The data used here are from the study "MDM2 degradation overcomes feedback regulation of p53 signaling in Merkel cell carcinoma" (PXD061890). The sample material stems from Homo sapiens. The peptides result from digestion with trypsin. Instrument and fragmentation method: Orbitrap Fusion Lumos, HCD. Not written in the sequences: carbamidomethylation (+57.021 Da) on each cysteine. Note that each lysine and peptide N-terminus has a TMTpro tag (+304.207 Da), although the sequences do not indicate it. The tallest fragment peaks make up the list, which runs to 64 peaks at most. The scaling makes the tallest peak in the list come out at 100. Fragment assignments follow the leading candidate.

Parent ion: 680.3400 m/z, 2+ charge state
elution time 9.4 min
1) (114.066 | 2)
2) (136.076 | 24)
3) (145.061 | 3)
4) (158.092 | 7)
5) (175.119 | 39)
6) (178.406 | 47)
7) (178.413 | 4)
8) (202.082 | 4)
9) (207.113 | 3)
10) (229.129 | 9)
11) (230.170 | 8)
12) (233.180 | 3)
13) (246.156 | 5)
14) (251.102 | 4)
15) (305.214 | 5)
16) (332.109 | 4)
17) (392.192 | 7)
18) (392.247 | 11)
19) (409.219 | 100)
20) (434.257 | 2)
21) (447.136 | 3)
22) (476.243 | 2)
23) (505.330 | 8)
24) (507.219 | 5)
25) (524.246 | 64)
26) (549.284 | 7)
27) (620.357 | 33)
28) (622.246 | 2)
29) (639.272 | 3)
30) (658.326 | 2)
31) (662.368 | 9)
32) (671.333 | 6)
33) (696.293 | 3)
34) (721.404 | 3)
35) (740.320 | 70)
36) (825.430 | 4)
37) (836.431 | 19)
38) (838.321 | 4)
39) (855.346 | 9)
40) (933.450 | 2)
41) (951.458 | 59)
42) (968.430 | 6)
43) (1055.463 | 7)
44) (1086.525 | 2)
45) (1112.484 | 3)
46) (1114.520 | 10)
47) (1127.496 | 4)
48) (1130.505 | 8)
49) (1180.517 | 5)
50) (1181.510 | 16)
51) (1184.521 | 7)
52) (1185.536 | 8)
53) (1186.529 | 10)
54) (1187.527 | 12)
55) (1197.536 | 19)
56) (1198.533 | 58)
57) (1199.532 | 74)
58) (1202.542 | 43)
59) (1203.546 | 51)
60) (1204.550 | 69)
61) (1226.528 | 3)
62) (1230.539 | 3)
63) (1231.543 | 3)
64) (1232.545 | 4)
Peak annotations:
| m/z | ion |
|---|---|
| 175.119 | y1 +R |
| 246.156 | y2 +A |
| 409.219 | y3 +Y |
| 524.246 | y4 +D |
| 639.272 | y5 +D |
| 740.320 | y6 +T |
| 855.346 | y7 +D |
| 968.430 | y8 +I |
| 392.247 | b1 +S |
| 505.330 | b2 +I |
| 620.357 | b3 +D |
| 721.404 | b4 +T |
| 836.431 | b5 +D |
| 951.458 | b6 +D |
| 1114.520 | b7 +Y |
| 158.092 | y1-NH3 |
| 229.129 | y2-NH3 |
| 392.192 | y3-NH3 |
| 507.219 | y4-NH3 |
| 622.246 | y5-NH3 |
| 838.321 | y7-NH3 |
| 933.450 | b6-H2O |
| 1086.525 | a7 |
| 671.333 | p-H2O++ |
| 332.109 | DTD internal |
| 447.136 | DTDD internal |
| 136.076 | Imm-Y |
| 305.214 | whole tag |
Proposed peptides: {"SIDTDDYAR": "secure, 99%"}
Modifications: only the fixed ones | Molecular formula: C51[13C]7H91N13[15N]2O22 | Precursor error: +1.2 ppm | Share of listed intensity explained: 50% | Measured neutral mass: 1358.665 Da